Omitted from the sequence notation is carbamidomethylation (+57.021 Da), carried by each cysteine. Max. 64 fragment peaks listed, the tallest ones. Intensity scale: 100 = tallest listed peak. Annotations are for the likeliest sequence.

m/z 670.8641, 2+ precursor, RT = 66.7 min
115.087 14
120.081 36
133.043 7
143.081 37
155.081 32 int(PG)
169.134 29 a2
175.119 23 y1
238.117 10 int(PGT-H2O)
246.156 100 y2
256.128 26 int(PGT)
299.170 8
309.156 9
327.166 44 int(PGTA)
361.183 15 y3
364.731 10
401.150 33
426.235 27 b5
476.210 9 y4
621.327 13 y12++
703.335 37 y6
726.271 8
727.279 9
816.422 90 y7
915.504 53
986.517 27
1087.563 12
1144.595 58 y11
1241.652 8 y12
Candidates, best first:
#1 VPGTAVLNIDDAR (almost certain, 99%)
PTMs: none
Backbone bonds with an ion: 9 of 12
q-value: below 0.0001
Source protein: UDP-N-acetylmuramoyl-tripeptide--D-alanyl-D-alanine ligase (murF, A0AAJ5VDN2)
Residues: 221-233

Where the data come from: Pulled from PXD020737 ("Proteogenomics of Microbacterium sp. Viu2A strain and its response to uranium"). Origin (species): Microbacterium sp. Sample details: strain: Viu2A. Peptides were generated by digestion with trypsin. Tandem mass spectra were obtained on Q Exactive HF.